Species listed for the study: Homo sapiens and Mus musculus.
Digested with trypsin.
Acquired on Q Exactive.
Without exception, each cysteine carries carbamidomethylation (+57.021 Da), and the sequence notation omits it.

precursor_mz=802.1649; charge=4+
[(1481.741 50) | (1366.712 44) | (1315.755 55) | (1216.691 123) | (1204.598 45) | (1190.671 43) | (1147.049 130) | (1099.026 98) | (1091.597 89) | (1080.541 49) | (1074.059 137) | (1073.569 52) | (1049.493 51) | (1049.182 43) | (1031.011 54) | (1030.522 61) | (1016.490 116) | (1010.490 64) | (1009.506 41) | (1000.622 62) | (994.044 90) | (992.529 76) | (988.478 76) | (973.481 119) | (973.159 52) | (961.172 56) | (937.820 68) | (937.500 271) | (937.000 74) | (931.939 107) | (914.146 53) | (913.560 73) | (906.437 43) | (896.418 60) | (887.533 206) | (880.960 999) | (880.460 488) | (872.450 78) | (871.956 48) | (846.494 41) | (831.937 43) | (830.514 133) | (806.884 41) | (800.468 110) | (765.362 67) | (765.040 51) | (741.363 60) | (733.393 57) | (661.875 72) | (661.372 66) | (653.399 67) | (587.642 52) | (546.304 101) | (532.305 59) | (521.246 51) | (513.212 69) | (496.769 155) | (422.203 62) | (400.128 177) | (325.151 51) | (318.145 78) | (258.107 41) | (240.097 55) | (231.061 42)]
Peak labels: 896.418 = y7, 1009.506 = y8, 1080.541 = y9, 1366.712 = y12, 1481.741 = y13, 741.363 = y13^2, 806.884 = y14^2, 931.939 = y16^2, 988.478 = y17^2, 1147.049 = y20^2, 765.040 = y20^3, 653.399 = b7, 800.468 = b8, 913.560 = b9
Candidates, best first:
#1 GKSPGIIFIPGYLSYMN(deam)GTKALAIEEFCK	fairly high, 90%
Modifications: deamidation on N17
Precursor mass error: +2.0 ppm
Protein match: Palmitoyl-protein thioesterase ABHD10, mitochondrial (ABHD10, Q9NUJ1)
Residues: 73-101
Taxon: Homo sapiens
Observed mass: 3204.630 Da
Order taken from the database: G1-I7, P10-Y12, S14-Y15, G18-K20, A23-K29